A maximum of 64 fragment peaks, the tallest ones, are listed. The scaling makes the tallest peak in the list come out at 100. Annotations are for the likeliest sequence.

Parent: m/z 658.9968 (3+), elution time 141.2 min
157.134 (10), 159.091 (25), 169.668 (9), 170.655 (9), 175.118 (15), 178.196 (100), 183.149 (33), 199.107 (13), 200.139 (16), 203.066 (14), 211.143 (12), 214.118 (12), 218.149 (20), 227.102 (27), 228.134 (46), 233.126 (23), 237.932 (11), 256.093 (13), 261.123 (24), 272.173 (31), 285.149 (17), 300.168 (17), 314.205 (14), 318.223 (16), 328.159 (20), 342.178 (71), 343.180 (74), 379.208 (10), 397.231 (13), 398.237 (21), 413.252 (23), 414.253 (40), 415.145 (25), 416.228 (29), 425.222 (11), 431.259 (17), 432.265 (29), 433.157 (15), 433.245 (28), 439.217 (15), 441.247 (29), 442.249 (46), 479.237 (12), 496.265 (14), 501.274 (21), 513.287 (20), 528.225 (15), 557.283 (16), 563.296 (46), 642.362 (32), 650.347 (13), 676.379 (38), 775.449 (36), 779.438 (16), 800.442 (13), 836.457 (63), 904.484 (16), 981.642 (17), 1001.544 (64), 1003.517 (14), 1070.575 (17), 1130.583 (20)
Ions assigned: y9 = 1001.54; y5 = 563.30; y6 = 676.38; y7 = 775.45; y2 = 272.17; y4 = 416.23; imm. W = 159.09; b4-H2O = 415.15; int. IWL = 413.25; y9²⁺ = 501.27; y10 = 1130.58; y8 = 904.48; y10-NH3²⁺ = 557.28; b4 = 433.16; b5-H2O = 528.23; y1 = 175.12; b2 = 203.07
Peptide candidates: {"SDETIWLEPEVLFSGPR": 0.99}
Molecular formula: C90H135N21O29; Calculated monoisotopic mass: 1973.9735 Da; Mass error: -2.5 ppm; Backbone bonds with an ion: 11 of 16; From protein: Retinoid isomerohydrolase (RPE65, Q16518); Location: 397-413; Organism: Homo sapiens; Order not fixed by the main ion series: S1-D2, E3-T4, I5-L7, S14-G15

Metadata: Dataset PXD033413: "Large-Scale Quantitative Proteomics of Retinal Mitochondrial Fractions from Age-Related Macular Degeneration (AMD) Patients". Sampled organism(s): Homo sapiens. Conditions of this sample: material: retinal pigment epithelium, organelle-enriched fraction; clinical group: early AMD (Minnesota Grading System stage 2). Protease used: trypsin. Instrument = Orbitrap Fusion Lumos.